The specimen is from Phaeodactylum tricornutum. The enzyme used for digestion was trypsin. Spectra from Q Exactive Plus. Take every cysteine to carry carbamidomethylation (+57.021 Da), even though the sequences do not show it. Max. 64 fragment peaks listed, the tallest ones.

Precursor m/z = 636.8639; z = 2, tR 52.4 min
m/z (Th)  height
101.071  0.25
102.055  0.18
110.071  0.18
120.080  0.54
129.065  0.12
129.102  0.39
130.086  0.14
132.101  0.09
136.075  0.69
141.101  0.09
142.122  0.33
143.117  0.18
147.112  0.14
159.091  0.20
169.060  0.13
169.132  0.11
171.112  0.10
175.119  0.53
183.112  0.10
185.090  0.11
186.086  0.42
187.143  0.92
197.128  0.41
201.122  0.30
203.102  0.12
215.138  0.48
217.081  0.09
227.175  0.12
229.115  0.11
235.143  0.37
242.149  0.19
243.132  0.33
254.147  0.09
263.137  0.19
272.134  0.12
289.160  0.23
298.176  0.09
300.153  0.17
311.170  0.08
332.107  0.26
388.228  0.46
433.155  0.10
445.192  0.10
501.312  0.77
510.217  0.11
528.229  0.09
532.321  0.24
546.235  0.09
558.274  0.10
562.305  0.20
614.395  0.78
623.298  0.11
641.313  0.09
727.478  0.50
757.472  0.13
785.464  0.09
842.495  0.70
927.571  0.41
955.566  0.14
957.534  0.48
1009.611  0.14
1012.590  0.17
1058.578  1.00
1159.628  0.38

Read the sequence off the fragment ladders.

Precursor neutral mass is 1271.713 Da (m/z 636.8639, charge state 2+).

Reading the y ions from the C-terminus, with water plus a proton (19.018) as the start:
y1 175.119: +156.101 = R
y2 289.160: +114.041 = N
y3 388.228: +99.068 = V
y4 501.312: +113.084 = L/I
y5 614.395: +113.083 = L/I
y6 727.478: +113.083 = L/I
y8 957.534: +230.056 = a mass that would fit D + D
y9 1058.578: +101.044 = T
y10 1159.628: +101.050 = T
Interval from the last y ion to the full peptide (MH+): 113.09 = L/I

b ions: N-terminus first, starting mass one proton (1.007):
b2 215.138: +214.131 = a gap that could be L/I + T
b ion 546.235: +331.097 = an open gap

Combined: LTT[gap 230.056]LLLVNR. These steps give only the mass of each gap. L = Leu or Ile.

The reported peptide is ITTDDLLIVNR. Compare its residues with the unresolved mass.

230.056 = DD (calculated 230.054)
Peptide mass: 1271.709 Da (calculated).

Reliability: confident
Interpreted peaks:
m/z 175.119: y1
m/z 289.160: y2
m/z 388.228: y3
m/z 501.312: y4
m/z 614.395: y5
m/z 727.478: y6
m/z 957.534: y8
m/z 1058.578: y9
m/z 1159.628: y10
m/z 215.138: b2
m/z 546.235: b5
m/z 272.134: y2-NH3
m/z 197.128: b2-H2O
m/z 298.176: b3-H2O
m/z 528.229: b5-H2O
m/z 641.313: b6-H2O
m/z 187.143: a2
m/z 185.090: int. TT-H2O
m/z 201.122: int. DL-CO
m/z 203.102: int. TT
m/z 217.081: int. TD
m/z 227.175: int. LL
m/z 229.115: int. DL
m/z 332.107: int. TDD
m/z 433.155: int. TTDD
m/z 445.192: int. TDDL